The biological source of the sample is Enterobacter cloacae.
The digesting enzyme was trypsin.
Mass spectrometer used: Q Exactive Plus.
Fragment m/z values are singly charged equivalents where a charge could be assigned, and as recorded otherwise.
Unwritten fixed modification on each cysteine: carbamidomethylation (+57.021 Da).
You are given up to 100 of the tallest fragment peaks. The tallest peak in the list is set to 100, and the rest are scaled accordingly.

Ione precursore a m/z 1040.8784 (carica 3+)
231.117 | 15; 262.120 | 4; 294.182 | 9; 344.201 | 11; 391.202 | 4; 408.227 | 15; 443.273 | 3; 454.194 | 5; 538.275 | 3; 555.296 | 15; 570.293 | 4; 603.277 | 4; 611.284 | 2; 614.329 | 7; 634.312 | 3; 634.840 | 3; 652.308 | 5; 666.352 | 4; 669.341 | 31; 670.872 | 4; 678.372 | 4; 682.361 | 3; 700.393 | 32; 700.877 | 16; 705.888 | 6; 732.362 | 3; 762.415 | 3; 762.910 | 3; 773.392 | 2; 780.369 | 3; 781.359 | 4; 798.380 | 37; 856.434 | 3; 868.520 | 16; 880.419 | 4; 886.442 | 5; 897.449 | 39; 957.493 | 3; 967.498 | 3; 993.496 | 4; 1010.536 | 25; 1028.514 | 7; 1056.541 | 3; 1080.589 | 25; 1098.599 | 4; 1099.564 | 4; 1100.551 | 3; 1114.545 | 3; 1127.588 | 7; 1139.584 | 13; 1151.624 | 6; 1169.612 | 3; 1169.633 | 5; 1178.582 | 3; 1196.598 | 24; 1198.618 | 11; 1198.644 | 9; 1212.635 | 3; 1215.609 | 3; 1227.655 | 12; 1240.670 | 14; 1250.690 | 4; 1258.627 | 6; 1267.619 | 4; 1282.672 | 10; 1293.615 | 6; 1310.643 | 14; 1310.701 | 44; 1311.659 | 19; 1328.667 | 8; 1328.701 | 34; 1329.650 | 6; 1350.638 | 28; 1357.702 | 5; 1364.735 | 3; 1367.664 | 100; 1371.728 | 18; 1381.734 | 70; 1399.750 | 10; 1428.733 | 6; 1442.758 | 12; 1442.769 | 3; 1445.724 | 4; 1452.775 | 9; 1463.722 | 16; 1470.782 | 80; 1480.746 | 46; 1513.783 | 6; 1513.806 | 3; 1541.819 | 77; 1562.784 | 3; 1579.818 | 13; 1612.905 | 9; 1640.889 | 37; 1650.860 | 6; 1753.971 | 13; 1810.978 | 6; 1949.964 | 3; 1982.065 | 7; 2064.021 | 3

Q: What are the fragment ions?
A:
  294.182 y(2)
  408.227 y(3)
  555.296 y(4)
  669.341 y(5)
  798.380 y(6)
  897.449 y(7)
  1010.536 y(8)
  1139.584 y(9)
  570.293 y(9)²⁺
  1196.598 y(10)
  1310.643 y(11)
  1367.664 y(12)
  1480.746 y(13)
  1579.818 y(14)
  1650.860 y(15)
  231.117 b(2)
  344.201 b(3)
  443.273 b(4)
  868.520 b(8)
  1080.589 b(10)
  1227.655 b(11)
  614.329 b(11)²⁺
  1328.701 b(12)
  1399.750 b(13)
  1470.782 b(14)
  1541.819 b(15)
  1640.889 b(16)
  1753.971 b(17)
  1810.978 b(18)
  1982.065 b(20)
  391.202 y(3)-NH3
  538.275 y(4)-NH3
  652.308 y(5)-NH3
  780.369 y(6)-H2O
  781.359 y(6)-NH3
  880.419 y(7)-NH3
  993.496 y(8)-NH3
  1178.582 y(10)-H2O
  1293.615 y(11)-NH3
  1350.638 y(12)-NH3
  1463.722 y(13)-NH3
  732.362 y(13)-NH3²⁺
  1562.784 y(14)-NH3
  1310.701 b(12)-H2O
  1381.734 b(13)-H2O
  1452.775 b(14)-H2O
  762.415 b(15)-H2O²⁺
  262.120 internal NF
  603.277 internal PDFTAA
  762.910 b(15)-H2O²⁺ iso1

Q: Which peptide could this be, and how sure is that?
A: MVLVTRPAPDFTAAAVLGNGEIVENFNFK
Certainty: 99%